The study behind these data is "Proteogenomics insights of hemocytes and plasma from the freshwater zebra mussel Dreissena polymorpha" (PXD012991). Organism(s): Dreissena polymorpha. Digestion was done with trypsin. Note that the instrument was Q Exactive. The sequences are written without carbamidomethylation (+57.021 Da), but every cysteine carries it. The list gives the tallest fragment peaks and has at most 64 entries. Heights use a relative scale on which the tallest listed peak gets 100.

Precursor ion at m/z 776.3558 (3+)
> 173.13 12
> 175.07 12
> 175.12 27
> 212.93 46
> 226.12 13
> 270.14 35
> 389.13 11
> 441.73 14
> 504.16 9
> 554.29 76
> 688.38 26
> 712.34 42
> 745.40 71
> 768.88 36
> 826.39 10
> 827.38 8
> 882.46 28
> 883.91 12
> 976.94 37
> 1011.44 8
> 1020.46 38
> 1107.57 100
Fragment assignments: y1 +R = 175.12, y6 = 688.38, y7 +G = 745.40, y8 +H = 882.46, y8++ = 441.73, y10 +PQ = 1107.57, y10++ = 554.29, y14++ = 712.34, y15++ +L = 768.88, y16++ +D = 826.39, y17++ +D = 883.91, y19++ +GE = 976.94, y20++ +S = 1020.46, b2 +SS = 175.07, y20-H2O++ = 1011.44, b3-H2O = 270.14, int(PQ) = 226.12, int(SGED) = 389.13
Hits:
1. SSLSGEDDLGGSDPQHGPSSNKR | 0.99
Modifications: none
Molecular formula: C92H147N31O40
Calculated mass: 2326.0422 Da
Precursor mass error: +1.5 ppm
Explained intensity: 89%
Bonds covered: 12 of 22
Source protein: Rab-GAP TBC domain-containing protein (DPMN_104527, A0A9D4HA60)